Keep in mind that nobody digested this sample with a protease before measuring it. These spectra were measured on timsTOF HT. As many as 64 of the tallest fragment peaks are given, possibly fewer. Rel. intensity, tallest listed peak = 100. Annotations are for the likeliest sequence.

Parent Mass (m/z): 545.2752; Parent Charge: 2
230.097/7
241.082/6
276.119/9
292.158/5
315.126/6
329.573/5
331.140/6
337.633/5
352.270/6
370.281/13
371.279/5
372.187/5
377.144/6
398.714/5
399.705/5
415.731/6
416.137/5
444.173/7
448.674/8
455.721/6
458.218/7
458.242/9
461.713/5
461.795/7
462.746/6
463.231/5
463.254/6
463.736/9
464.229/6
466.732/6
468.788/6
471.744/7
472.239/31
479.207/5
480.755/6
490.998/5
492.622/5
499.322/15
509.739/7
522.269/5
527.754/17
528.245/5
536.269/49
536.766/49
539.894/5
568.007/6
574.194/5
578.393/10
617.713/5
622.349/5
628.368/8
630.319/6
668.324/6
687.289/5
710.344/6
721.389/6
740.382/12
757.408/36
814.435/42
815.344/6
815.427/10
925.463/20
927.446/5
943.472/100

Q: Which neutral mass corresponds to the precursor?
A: Result 1088.536 Da; calc: (m/z − 1.00728) × 2.

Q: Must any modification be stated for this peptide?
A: No modifications to list.

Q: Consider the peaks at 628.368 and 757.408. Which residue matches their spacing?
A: The spacing of 129.040 matches glutamate (E), whose residue mass is 129.043.

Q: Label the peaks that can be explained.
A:
276.119,y2 +EQ
370.281,b3 +KKL
499.322,b4 +E
628.368,b5 +E
757.408,b6 +E
814.435,b7 +G
943.472,b8 +E
472.239,b8²⁺
315.126,y3-H2O
444.173,y4-H2O
574.194,y5-NH3
815.344,y7-H2O
352.270,b3-H2O
740.382,b6-NH3
398.714,b7-H2O²⁺
925.463,b8-H2O
463.231,b8-H2O²⁺
536.269,precursor-H2O²⁺
536.766,precursor-NH3²⁺

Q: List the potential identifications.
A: KKLEEEGEQ
Certainty: 99%

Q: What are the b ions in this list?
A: b3, b4, b5, b6, b7 and b8.